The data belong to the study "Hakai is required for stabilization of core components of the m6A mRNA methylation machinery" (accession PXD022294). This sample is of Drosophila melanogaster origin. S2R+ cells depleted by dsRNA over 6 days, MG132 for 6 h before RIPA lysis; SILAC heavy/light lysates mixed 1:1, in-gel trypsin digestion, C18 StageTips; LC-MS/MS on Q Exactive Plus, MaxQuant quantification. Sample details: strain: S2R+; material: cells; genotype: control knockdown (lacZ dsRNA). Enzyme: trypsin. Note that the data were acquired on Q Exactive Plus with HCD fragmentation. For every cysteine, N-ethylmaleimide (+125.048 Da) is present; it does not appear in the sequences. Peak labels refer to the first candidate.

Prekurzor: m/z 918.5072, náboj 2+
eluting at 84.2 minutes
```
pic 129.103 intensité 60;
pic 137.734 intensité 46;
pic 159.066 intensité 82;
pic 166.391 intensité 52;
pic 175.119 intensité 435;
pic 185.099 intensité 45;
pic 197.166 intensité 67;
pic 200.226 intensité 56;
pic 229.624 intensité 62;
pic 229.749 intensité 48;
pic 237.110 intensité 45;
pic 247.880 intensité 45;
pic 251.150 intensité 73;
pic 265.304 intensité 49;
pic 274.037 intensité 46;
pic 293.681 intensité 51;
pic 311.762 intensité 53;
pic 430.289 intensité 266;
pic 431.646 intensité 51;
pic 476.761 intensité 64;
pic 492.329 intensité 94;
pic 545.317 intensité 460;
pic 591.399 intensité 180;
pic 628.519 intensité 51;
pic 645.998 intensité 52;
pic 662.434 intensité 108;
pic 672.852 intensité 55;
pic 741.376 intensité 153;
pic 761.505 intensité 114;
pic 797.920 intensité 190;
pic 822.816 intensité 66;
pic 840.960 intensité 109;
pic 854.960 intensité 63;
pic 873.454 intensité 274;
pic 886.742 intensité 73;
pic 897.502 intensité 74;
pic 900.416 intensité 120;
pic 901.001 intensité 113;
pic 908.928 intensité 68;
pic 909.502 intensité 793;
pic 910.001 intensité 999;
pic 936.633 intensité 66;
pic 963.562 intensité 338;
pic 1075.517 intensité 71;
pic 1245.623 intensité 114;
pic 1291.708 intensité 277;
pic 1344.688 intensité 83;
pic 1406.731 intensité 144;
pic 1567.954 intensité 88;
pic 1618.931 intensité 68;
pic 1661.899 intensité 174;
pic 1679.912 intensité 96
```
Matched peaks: y1 175.119, int. LH 251.150, y3 430.289, b4 492.329, y4 545.317, b5 591.399, b6 662.434, y12^2+ 672.852, y13^2+ 741.376, b7 761.505, y14^2+ 797.920, y7 873.454, precursor-H2O^2+ 909.502, precursor-NH3^2+ 910.001, b9 963.562, y9 1075.517, y11 1245.623, b12 1291.708, y12 1344.688, b13 1406.731, b15 1661.899
Possible peptides:
1. KLLHVAVSDVNDDVRR (confidence 99%)
PTMs: none | Elemental formula: C78H134N26O25 | Mass error: -0.8 ppm | Matched intensity: 73% | Backbone bonds with an ion: 10 of 15 | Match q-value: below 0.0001 | Taxon: Drosophila melanogaster | Measured neutral mass: 1835.000 Da | Stretches of unproven order: K1-L2, S8-D9, V10-D12, V14-R15